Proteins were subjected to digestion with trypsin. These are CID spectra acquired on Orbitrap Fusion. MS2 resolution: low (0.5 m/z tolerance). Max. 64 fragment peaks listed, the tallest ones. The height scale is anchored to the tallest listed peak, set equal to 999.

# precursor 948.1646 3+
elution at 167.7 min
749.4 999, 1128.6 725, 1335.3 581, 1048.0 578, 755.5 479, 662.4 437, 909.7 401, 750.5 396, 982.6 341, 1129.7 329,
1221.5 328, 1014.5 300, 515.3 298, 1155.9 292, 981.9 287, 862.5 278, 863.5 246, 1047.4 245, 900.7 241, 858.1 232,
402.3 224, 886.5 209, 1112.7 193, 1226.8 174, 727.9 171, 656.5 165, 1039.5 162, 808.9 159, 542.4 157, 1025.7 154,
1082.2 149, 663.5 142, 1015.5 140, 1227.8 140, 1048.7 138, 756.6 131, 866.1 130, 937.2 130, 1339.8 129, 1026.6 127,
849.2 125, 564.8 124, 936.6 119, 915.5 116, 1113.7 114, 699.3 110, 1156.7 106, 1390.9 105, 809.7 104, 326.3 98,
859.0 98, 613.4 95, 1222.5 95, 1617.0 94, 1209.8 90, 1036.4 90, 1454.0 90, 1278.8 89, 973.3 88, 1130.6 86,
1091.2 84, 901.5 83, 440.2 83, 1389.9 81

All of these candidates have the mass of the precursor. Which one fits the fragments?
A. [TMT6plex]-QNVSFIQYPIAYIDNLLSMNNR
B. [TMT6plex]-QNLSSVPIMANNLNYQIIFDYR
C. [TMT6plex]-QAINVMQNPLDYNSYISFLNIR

C: [TMT6plex]-QAINVMQNPLDYNSYISFLNIR.

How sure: firm
Marked peaks:
- y3, 402.3
- y4, 515.3
- y5, 662.4
- y6, 749.4
- y7, 862.5
- y8, 1025.7
- y9, 1112.7
- y11, 1389.9
- y14++, 858.1
- b3, 542.4
- b4, 656.5
- b5, 755.5
- b6, 886.5
- b7, 1014.5
- b8, 1128.6
- b12, 1617.0
- b12++, 808.9
- b13++, 866.1
- b14++, 909.7
- b16++, 1047.4
- b17++, 1091.2
- b19++, 1221.5
- b14-H2O++, 900.7
- b17-H2O++, 1082.2
- y5 isotope, 663.5
- y6 isotope, 750.5
- b5 isotope, 756.6
- b7 isotope, 1015.5
- y8 isotope, 1026.6
- y9 isotope, 1113.7
- b8 isotope, 1129.7